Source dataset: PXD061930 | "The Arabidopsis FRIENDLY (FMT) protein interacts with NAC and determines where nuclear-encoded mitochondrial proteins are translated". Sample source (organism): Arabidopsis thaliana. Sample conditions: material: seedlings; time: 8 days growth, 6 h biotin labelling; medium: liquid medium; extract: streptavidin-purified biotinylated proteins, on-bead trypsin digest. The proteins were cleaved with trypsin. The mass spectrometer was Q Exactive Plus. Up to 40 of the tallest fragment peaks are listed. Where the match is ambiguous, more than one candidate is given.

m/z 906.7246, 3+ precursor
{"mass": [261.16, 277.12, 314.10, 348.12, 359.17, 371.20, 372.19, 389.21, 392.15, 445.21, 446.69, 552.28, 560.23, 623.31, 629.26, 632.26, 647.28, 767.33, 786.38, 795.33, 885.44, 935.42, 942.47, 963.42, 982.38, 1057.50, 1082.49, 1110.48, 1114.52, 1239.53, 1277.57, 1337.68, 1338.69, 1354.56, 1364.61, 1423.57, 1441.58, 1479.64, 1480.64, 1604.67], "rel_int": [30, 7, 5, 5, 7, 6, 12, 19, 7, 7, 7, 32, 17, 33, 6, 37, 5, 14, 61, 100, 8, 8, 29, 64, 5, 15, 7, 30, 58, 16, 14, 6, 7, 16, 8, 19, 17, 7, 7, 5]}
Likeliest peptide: RSDSGEYPAFEDSYGDGVYAYQGGK
Probability correct: 99%
Intensity explained: 94%
Bonds covered: 18 of 24
Peaks accounted for:
261.16,y3
389.21,y4
552.28,y5
623.31,y6
786.38,y7
885.44,y8
942.47,y9
1057.50,y10
1114.52,y11
1277.57,y12
1364.61,y13
1479.64,y14
359.17,b3
632.26,b6
795.33,b7
446.69,b8++
963.42,b9
1110.48,b10
1239.53,b11
1354.56,b12
1441.58,b13
371.20,y4-H2O
372.19,y4-NH3
1423.57,b13-H2O
767.33,a7
935.42,a9
1082.49,a10
277.12,internal-FE
392.15,internal-FED
445.21,internal-PAFE
560.23,internal-PAFED
1480.64,y14 iso1